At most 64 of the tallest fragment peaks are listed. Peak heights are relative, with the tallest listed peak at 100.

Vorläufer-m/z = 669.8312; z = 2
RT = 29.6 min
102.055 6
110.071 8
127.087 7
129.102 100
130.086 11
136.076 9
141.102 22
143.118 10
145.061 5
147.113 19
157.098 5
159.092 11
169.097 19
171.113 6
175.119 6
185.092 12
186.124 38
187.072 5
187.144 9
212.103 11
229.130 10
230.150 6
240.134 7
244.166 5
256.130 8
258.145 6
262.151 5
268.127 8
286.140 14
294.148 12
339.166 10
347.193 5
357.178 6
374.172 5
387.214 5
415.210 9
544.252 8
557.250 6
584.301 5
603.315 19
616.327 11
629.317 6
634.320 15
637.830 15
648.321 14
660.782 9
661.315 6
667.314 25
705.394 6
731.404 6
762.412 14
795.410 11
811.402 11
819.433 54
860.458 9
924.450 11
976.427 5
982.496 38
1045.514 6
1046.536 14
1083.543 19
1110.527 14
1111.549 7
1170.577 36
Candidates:
1) APSTYGGGLSVSSR	90%
Chemical formula: C56H91N17O21 | Error: -7.2 ppm | Cleavages seen: 9 of 13 | Observed mass: 1337.648 Da | Stretches of unproven order: G8-S12
Marked peaks: y9 819.43, y10 982.50, y12 1170.58, a2 141.10, y11 1083.54, b2 169.10, y13^2 634.32, y8 762.41, internal PST 286.14, b4-H2O 339.17, immonium Y 136.08, internal PST-H2O 268.13, b3 256.13, internal GLS-H2O 240.13, b4 357.18, internal GLS 258.15, y7 705.39, y1 175.12, y2 262.15

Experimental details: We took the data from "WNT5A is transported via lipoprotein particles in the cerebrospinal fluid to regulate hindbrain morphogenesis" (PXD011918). Sample from Rattus norvegicus. The proteins were cleaved with trypsin. Instrument used: LTQ Orbitrap Elite.